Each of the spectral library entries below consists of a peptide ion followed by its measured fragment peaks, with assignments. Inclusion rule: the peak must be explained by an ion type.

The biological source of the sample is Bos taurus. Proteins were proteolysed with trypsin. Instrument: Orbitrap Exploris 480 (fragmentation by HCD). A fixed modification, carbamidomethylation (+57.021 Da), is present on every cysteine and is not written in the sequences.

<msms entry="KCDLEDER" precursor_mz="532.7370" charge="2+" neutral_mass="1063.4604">
<moz>133.043 158.092 175.119 272.106 276.065 289.133 304.161 387.132 389.149 404.159 419.188 524.224 548.231 661.315 761.313 776.342 919.349 936.372</moz>
<i>8.04 3.78 23.83 6.09 7.18 7.73 84.38 3.49 5.11 5.29 8.09 10.64 9.38 33.37 12.38 54.10 8.20 100.00</i>
<assignment>"imm(C(cam))" "y1-NH3" "y1" "b2-NH3" "internal CD" "b2" "y2" "b3-NH3" "internal CDL" "b3" "y3" "precursor-NH3++" "y4" "y5" "b6" "y6" "y7-NH3" "y7"</assignment>
</msms>
Match probability: 99%

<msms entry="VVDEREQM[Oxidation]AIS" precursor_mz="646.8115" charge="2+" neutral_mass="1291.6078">
<moz>171.149 199.144 314.171 428.711 502.229 630.311 856.416 961.441 1003.449 1010.489 1030.478 1046.494 1074.489 1094.474</moz>
<i>100.00 43.70 29.26 22.49 41.25 20.35 26.79 22.73 22.53 17.98 25.93 38.41 74.84 21.08</i>
<assignment>"a2" "b2" "b3" "b7++" "b8++" "y6-CH4SO" "b7" "y8-H2O" "b8" "b9-CH4SO" "y9-CH4SO" "a9" "b9" "y9"</assignment>
</msms>
Match probability: 99%

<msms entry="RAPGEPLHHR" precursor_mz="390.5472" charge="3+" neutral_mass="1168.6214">
<moz>110.071 112.087 158.092 175.119 225.122 228.145 312.177 330.190 382.219 449.236 483.267 511.262 562.320 659.373 693.404 721.399</moz>
<i>100.00 9.43 13.53 81.76 30.65 13.56 31.95 15.61 42.99 61.63 32.93 95.96 20.23 25.96 19.12 13.98</i>
<assignment>"imm(H)" "imm(R-NH3)" "y1-NH3" "y1" "y3++" "b2" "y2" "y5++" "b4" "y3" "a5" "b5" "y4" "y5" "a7" "b7"</assignment>
</msms>
Match probability: 99%